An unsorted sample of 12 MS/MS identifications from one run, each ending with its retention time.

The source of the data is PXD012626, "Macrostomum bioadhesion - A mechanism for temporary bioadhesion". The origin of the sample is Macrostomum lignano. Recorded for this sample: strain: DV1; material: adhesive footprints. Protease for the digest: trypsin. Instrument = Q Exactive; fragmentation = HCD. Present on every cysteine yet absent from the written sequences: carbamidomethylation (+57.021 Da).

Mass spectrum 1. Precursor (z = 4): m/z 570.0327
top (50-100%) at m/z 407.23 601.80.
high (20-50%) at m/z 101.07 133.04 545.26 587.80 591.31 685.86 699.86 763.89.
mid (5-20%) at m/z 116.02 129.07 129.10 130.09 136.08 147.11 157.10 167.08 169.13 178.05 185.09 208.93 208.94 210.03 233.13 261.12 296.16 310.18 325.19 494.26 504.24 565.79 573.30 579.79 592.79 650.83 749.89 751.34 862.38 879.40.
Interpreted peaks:
- 147.11: y1+ +K
- 310.18: y2+ +Y
- 407.23: y3+ +P
- 494.26: y4+ +S
- 591.31: y5+ +P
- 296.16: y5++
- 751.34: y6+ +C
- 879.40: y7+ +Q
- 545.26: b9++
- 601.80: b10++ +I
- 699.86: b12++ +PV
- 763.89: b13++ +Q
- 129.10: y1-H2O+
- 130.09: y1-NH3+
- 573.30: y5-H2O+
- 862.38: y7-NH3+
- 592.79: b10-H2O++
- 133.04: a1+
- 157.10: internal PS-CO
- 167.08: internal PS-H2O
- 185.09: internal PS
- 233.13: internal PY-CO
- 261.12: internal PY
- 325.19: internal PVQ
- 101.07: imm Q
- 136.08: imm Y
Candidate: CVDRVDRSTIPVQCPSPYK (99%)
RT: 26.7 min

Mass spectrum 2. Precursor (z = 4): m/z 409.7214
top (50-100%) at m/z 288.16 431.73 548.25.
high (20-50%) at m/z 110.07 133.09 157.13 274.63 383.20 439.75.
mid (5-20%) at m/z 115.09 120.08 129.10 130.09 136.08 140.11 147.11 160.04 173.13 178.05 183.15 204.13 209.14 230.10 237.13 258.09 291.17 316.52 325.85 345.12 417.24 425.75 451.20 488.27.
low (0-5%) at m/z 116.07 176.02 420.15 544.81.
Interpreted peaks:
- 147.11: y1+ +K
- 204.13: y2+ +G
- 291.17: y3+ +S
- 451.20: y4+ +C
- 548.25: y5+ +P
- 274.63: y5++
- 237.13: b2+ +HV
- 383.20: b6++
- 439.75: b7++ +I
- 488.27: b8++ +P
- 325.85: b8+++
- 544.81: b9++ +I
- 129.10: y1-H2O+
- 130.09: y1-NH3+
- 209.14: a2+
- 230.10: internal PC-CO
- 258.09: internal PC
- 345.12: internal PCS
- 110.07: imm H
Candidate: HVKREDIPIPCSGK (99%)
RT: 22.7 min

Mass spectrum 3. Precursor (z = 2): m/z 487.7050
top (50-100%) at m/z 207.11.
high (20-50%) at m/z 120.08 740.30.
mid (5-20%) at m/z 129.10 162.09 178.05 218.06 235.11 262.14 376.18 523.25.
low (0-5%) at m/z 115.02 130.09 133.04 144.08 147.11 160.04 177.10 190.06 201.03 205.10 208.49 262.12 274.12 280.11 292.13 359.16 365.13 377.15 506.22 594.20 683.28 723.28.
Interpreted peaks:
- 147.11: y1+ +K
- 262.14: y2+ +D
- 376.18: y3+ +N
- 523.25: y4+ +F
- 683.28: y5+ +C
- 740.30: y6+ +G
- 235.11: b2+ +SF
- 292.13: b3+ +G
- 129.10: y1-H2O+
- 130.09: y1-NH3+
- 359.16: y3-NH3+
- 506.22: y4-NH3+
- 723.28: y6-NH3+
- 274.12: b3-H2O+
- 207.11: a2+
- 177.10: internal FG-CO
- 190.06: internal GC-CO
- 205.10: internal FG
- 218.06: internal GC
- 262.12: internal FN
- 365.13: internal FGC
- 377.15: internal FND
- 120.08: imm F
- 133.04: imm C(cam)
Candidate: SFGCFNDK (99%)
RT: 26.1 min

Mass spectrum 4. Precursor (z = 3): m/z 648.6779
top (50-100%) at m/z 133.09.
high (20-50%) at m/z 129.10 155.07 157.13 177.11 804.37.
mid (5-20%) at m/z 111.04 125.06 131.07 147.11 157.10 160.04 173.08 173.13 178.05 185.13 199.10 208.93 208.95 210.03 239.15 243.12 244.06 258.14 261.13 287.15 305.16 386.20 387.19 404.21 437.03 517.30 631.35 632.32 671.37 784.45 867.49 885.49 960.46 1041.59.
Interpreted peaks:
- 147.11: y1+ +K
- 404.21: y3+ +QE
- 517.30: y4+ +I
- 632.32: y5+ +D
- 804.37: y7+ +GD
- 960.46: y9+ +GV
- 185.13: b2+ +AL
- 671.37: b6+
- 784.45: b7+ +I
- 885.49: b8+ +T
- 1041.59: b10+ +VG
- 129.10: y1-H2O+
- 258.14: y2-H2O+
- 386.20: y3-H2O+
- 387.19: y3-NH3+
- 867.49: b8-H2O+
- 157.13: a2+
Candidate: ALGCRIITVGVGDDIQEK (99%)
RT: 32.9 min

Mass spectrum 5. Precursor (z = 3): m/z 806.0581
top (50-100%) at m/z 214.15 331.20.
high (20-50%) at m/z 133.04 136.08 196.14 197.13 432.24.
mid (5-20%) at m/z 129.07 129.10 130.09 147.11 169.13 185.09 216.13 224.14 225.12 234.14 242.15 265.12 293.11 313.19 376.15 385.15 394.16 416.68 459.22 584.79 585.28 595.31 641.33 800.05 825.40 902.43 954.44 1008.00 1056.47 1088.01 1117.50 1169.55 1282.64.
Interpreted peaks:
- 147.11: y1+ +K
- 234.14: y2+ +S
- 331.20: y3+ +P
- 432.24: y4+ +T
- 595.31: y5+ +Y
- 825.40: y7+ +TE
- 954.44: y8+ +E
- 1117.50: y9+ +Y
- 1008.00: y17++
- 1088.01: y18++ +C
- 242.15: b2+ +QI
- 129.10: y1-H2O+
- 130.09: y1-NH3+
- 216.13: y2-H2O+
- 313.19: y3-H2O+
- 224.14: b2-H2O+
- 225.12: b2-NH3+
- 385.15: b3-NH3+
- 1056.47: b9-NH3+
- 1169.55: b10-NH3+
- 584.79: b10-H2O++
- 585.28: b10-NH3++
- 1282.64: b11-NH3+
- 641.33: b11-H2O++
- 902.43: b15-H2O++
- 214.15: a2+
- 800.05: prec-H2O+++
- 185.09: internal PS
- 265.12: internal YT
- 293.11: internal YE
- 376.15: internal YET-H2O
- 394.16: internal YET
- 133.04: imm C(cam)
- 136.08: imm Y
Candidate: QICGGTWRNLIYETEYTPSK (99%)
RT: 38.4 min

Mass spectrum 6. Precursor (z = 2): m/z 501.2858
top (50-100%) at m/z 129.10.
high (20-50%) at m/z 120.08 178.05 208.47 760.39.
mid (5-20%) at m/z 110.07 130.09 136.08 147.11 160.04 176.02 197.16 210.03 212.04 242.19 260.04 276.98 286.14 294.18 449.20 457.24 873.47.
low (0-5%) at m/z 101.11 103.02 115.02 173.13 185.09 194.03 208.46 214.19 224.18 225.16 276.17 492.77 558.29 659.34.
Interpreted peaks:
- 147.11: y1+ +K
- 294.18: y2+ +F
- 457.24: y3+ +Y
- 558.29: y4+ +T
- 659.34: y5+ +T
- 760.39: y6+ +T
- 873.47: y7+ +I
- 242.19: b2+ +KI
- 129.10: y1-H2O+
- 130.09: y1-NH3+
- 276.17: y2-H2O+
- 224.18: b2-H2O+
- 225.16: b2-NH3+
- 101.11: a1+
- 214.19: a2+
- 492.77: prec-NH3++
- 120.08: imm F
- 136.08: imm Y
Candidate: KITTTYFK (99%)
RT: 24.6 min

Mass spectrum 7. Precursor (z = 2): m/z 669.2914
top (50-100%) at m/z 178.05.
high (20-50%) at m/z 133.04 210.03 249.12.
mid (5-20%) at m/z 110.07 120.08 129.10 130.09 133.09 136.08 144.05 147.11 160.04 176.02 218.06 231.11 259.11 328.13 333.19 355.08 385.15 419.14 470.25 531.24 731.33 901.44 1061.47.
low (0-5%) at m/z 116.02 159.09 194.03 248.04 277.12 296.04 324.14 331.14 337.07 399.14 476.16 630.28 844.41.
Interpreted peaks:
- 147.11: y1+ +K
- 333.19: y2+ +W
- 470.25: y3+ +H
- 630.28: y4+ +C
- 731.33: y5+ +T
- 844.41: y6+ +L
- 901.44: y7+ +G
- 1061.47: y8+ +C
- 531.24: y8++
- 277.12: b2+ +EF
- 129.10: y1-H2O+
- 130.09: y1-NH3+
- 259.11: b2-H2O+
- 419.14: b3-H2O+
- 476.16: b4-H2O+
- 249.12: a2+
- 331.14: internal CGL
- 399.14: internal TCH
- 110.07: imm H
- 120.08: imm F
- 133.04: imm C(cam)
- 159.09: imm W
Candidate: EFCGLTCHWK (99%)
RT: 30.8 min

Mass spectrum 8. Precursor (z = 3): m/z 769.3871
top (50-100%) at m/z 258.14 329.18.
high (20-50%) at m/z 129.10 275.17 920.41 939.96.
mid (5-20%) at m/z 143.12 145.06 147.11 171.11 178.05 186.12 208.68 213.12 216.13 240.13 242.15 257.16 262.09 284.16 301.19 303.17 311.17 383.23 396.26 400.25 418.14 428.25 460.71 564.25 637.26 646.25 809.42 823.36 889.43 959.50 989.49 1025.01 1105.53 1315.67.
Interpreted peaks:
- 147.11: y1+ +K
- 275.17: y2+ +Q
- 637.26: y5+ +SCD
- 823.36: y7+ +SV
- 920.41: y8+ +P
- 460.71: y8++
- 1105.53: y10+ +GK
- 1315.67: y12+ +PI
- 809.42: y15++ +SSK
- 889.43: y16++ +C
- 939.96: y17++ +T
- 989.49: y18++ +V
- 1025.01: y19++ +A
- 145.06: b2+ +SG
- 258.14: b3+ +L
- 329.18: b4+ +A
- 428.25: b5+ +V
- 129.10: y1-H2O+
- 257.16: y2-H2O+
- 240.13: b3-H2O+
- 311.17: b4-H2O+
- 301.19: a4+
- 400.25: a5+
- 143.12: internal GL-CO
- 171.11: internal GL
- 186.12: internal GK
- 216.13: internal SK
- 242.15: internal GLA
- 262.09: internal TC
- 284.16: internal PSV
- 303.17: internal SSK
- 396.26: internal KPIG
- 646.25: internal PSVSCD
Candidate: SGLAVTCSSKPIGKPSVSCDQK (99%)
RT: 23.8 min

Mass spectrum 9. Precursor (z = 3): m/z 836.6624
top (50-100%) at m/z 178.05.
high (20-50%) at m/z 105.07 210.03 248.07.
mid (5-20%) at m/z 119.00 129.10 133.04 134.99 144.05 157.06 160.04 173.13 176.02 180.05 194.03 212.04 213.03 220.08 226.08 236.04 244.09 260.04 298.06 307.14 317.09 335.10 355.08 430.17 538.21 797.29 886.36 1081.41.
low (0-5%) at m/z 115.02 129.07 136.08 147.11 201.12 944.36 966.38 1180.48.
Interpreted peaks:
- 147.11: y1+ +K
- 307.14: y2+ +C
- 538.21: y4+ +AC
- 797.29: y7+ +SGD
- 944.36: y8+ +F
- 1081.41: y9+ +H
- 1180.48: y10+ +V
- 886.36: y16++
- 966.38: y17++ +C
- 248.07: b2+ +SC
- 335.10: b3+ +S
- 129.10: y1-H2O+
- 317.09: b3-H2O+
- 430.17: b4-H2O+
- 220.08: a2+
- 244.09: internal GDA
- 133.04: imm C(cam)
Candidate: SCSIECGSSCSIVHFSGDACCK (99%)
RT: 29.9 min

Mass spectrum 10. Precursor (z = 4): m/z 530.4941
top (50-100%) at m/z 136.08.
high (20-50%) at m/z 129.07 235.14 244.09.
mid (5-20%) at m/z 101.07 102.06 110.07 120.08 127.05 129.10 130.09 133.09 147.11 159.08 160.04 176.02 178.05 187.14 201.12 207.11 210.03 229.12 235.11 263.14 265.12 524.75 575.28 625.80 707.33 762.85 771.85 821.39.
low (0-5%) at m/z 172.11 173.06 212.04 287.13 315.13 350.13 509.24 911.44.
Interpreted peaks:
- 147.11: y1+ +K
- 911.44: y7+
- 524.75: y8++ +H
- 575.28: y9++ +T
- 625.80: y10++ +T
- 707.33: y11++ +Y
- 771.85: y12++ +E
- 821.39: y13++ +V
- 129.07: b2+ +AG
- 244.09: b3+ +D
- 315.13: b4+ +A
- 129.10: y1-H2O+
- 130.09: y1-NH3+
- 762.85: y12-H2O++
- 101.07: a2+
- 287.13: a4+
- 173.06: internal GD
- 201.12: internal VE-CO
- 207.11: internal AY-CO
- 229.12: internal VE
- 235.11: internal AY
- 235.14: internal YV-CO
- 263.14: internal YV
- 265.12: internal YT
- 350.13: internal DAY
- 102.06: imm E
- 110.07: imm H
- 136.08: imm Y
Candidate: AGDAYVEYTTHYRLCGDK (99%)
RT: 30.1 min

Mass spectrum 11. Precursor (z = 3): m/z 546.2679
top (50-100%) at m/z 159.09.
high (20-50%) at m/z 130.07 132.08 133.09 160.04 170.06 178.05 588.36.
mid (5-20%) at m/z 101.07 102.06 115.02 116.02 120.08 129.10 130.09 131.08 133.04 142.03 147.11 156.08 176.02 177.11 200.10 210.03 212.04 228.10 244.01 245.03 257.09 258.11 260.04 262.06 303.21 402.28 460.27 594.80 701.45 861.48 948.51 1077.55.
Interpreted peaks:
- 147.11: y1+ +K
- 303.21: y2+ +R
- 402.28: y3+ +V
- 588.36: y4+ +W
- 701.45: y5+ +I
- 861.48: y6+ +C
- 948.51: y7+ +S
- 1077.55: y8+ +E
- 129.10: y1-H2O+
- 130.09: y1-NH3+
- 594.80: y9-NH3++
- 101.07: imm Q
- 102.06: imm E
- 133.04: imm C(cam)
- 159.09: imm W
Candidate: WSSAQESCIWVRK (99%)
RT: 30.7 min

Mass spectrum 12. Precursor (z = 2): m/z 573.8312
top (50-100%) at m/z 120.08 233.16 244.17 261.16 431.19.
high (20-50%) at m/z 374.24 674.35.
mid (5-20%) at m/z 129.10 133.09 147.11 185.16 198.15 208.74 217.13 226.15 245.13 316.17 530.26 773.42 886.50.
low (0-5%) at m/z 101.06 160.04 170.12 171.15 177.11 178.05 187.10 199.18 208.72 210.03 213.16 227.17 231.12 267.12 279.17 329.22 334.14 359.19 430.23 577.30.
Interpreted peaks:
- 147.11: y1+ +K
- 244.17: y2+ +P
- 359.19: y3+ +D
- 430.23: y4+ +A
- 577.30: y5+ +F
- 674.35: y6+ +P
- 773.42: y7+ +V
- 886.50: y8+ +L
- 261.16: b2+ +FI
- 374.24: b3+ +L
- 129.10: y1-H2O+
- 226.15: y2-H2O+
- 233.16: a2+
- 185.16: internal LV-CO
- 199.18: internal IL-CO
- 213.16: internal LV
- 217.13: internal PF-CO
- 227.17: internal IL
- 245.13: internal PF
- 316.17: internal PFA
- 334.14: internal FAD
- 431.19: internal PFAD
- 120.08: imm F
Candidate: FILVPFADPK (99%)
RT: 42.4 min